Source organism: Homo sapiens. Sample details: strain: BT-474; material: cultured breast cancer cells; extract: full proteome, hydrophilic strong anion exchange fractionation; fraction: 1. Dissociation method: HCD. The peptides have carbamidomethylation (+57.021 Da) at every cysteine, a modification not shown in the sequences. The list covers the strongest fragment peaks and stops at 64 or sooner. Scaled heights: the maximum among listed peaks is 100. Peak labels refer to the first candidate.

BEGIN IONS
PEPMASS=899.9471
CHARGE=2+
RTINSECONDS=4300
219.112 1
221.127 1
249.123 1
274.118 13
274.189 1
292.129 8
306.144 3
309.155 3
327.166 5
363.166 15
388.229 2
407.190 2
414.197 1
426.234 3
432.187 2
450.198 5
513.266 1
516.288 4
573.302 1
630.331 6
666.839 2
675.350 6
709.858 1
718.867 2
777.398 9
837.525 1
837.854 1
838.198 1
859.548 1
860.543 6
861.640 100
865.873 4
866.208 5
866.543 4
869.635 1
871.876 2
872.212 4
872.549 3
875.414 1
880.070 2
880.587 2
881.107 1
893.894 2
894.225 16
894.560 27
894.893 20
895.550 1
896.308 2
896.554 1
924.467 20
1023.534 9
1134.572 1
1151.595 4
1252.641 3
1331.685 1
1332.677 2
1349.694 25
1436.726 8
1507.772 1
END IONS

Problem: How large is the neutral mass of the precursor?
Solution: Taking the proton mass 1.00728 off the m/z and then multiplying by 2 gives 1797.880 Da.

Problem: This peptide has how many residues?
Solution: Residue count: 16.

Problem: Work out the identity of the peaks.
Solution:
y2: 274.189
y3: 388.229
y5: 516.288
y6: 630.331
y7: 777.398
y8: 924.467
y9: 1023.534
y10: 1151.595
y11: 1252.641
y12: 1349.694
y12^2: 675.350
y13: 1436.726
y13^2: 718.867
y14: 1507.772
b2: 292.129
b3: 363.166
b4: 450.198
y10-17: 1134.572
y12-18: 1331.685
y12-17: 1332.677
y12-17^2: 666.839
y13-18^2: 709.858
b2-18: 274.118
b4-18: 432.187
internal-FAS: 306.144
internal-PTQ-18: 309.155
internal-PTQ: 327.166
internal-SPTQ: 414.197
internal-PTQV: 426.234
internal-PTQVF: 573.302

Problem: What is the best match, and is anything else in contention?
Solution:
1) (carb)-TFASPTQVFFNGANVR, 99%

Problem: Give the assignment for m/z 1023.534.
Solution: The peak at m/z 1023.534 is the ion y9, which here means the last 9 residues (VFFNGANVR), charge 1+.

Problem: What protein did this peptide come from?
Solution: ATP synthase F(1) complex subunit delta, mitochondrial (ATP5F1D, P30049), residues 41 to 56.